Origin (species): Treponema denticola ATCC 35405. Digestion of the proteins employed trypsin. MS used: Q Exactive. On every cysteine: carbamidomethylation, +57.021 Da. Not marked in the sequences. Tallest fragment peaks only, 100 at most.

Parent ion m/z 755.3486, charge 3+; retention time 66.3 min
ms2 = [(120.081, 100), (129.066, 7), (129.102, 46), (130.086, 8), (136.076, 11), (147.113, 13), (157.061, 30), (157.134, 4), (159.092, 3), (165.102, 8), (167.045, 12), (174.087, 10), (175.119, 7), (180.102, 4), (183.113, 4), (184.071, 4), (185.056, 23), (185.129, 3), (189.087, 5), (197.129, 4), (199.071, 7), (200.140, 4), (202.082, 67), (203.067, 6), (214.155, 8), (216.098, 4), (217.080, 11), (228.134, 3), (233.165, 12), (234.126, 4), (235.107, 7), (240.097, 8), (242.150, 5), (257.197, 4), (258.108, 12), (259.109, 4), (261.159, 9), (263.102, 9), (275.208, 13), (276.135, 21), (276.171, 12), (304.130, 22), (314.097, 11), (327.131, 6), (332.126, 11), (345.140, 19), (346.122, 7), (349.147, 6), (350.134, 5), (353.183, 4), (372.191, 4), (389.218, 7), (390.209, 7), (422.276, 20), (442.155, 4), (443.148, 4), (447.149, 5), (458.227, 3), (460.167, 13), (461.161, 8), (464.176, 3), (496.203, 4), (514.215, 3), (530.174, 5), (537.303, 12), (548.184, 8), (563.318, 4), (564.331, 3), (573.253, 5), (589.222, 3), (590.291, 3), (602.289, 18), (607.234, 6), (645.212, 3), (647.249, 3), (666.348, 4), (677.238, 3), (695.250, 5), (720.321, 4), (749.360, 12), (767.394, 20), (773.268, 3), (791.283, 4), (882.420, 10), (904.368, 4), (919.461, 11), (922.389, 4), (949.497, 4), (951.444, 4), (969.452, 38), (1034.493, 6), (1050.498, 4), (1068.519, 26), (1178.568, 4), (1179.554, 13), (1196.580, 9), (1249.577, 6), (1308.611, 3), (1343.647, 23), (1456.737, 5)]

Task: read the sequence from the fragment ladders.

Since the precursor at m/z 755.3486 has charge 3+, its neutral mass is 2263.024 Da.

y fragments, read from the C-terminus, starting with one water and one proton (19.018):
y1 147.113: +128.095 = K
y2 275.208: +128.095 = K
y3 422.276: +147.068 = F
y4 537.303: +115.027 = D
y5 666.348: +129.045 = E
y6 767.394: +101.046 = T
y7 882.420: +115.026 = D
y8 969.452: +87.032 = S
y9 1068.519: +99.067 = V
y10 1196.580: +128.061 = Q
y11 1343.647: +147.067 = F
y12 1456.737: +113.090 = L/I
Beyond the last y ion, up to the whole peptide (MH+): 807.29 = a gap that this step does not resolve

Take a proton (1.007) as the start and read the b series from the N-terminus:
b2 202.082: +201.075 = a gap, perhaps N + S
b3 349.147: +147.065 = F
b4 464.176: +115.029 = D

Across the two ladders, b 464.176 to the complement of y 1456.737: 344.13 = a gap that this step does not resolve

That gives (201.075 Da)FD(344.13 Da)LFQVSDTEDFKK; these steps do not settle the rest. Read L as L or I.

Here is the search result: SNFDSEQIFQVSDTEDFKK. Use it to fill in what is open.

201.075: SN, 201.075 by calculation
344.13: SEQ, 344.133 by calculation
Whole peptide: calculated 2263.028 Da, measured 2263.024.

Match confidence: 99%
Ions assigned:
* 120.081 = immonium F
* 202.082 = b(2)+
* 129.102 = y(1)-H2O+
* 969.452 = y(8)+
* 1068.519 = y(9)+
* 1343.647 = y(11)+
* 185.056 = b(2)-NH3+
* 276.135 = internal FQ
* 767.394 = y(6)+
* 422.276 = y(3)+
* 345.140 = internal SEQ
* 1179.554 = y(10)-NH3+
* 460.167 = internal DSEQ
* 275.208 = y(2)+
* 147.113 = y(1)+
* 537.303 = y(4)+
* 258.108 = internal EQ
* 233.165 = internal IF-CO
* 276.171 = internal FK
* 217.080 = internal SE
* 332.126 = b(3)-NH3+
* 174.087 = a(2)+
* 882.420 = y(7)+
* 1196.580 = y(10)+
* 263.102 = internal FD
* 261.159 = internal IF
* 130.086 = y(1)-NH3+
* 214.155 = internal QI-CO
* 240.097 = internal EQ-H2O
* 346.122 = internal DTE
* 389.218 = internal QIF
* 199.071 = internal SE-H2O
* 235.107 = internal FD-CO
* 203.067 = internal DS
* 327.131 = internal SEQ-H2O
* 349.147 = b(3)+
* 189.087 = internal SE-CO
* 447.149 = b(4)-NH3+
* 1456.737 = y(12)+
* 242.150 = internal QI
* 350.134 = internal FDS
* 666.348 = y(5)+
* 904.368 = b(8)-NH3+
* 257.197 = y(2)-H2O+
* 184.071 = b(2)-H2O+
* 1178.568 = y(10)-H2O+
* 200.140 = internal QV-CO
* 951.444 = y(8)-H2O+
* 791.283 = b(7)-NH3+
* 458.227 = internal SEQI
* 464.176 = b(4)+
* 228.134 = internal QV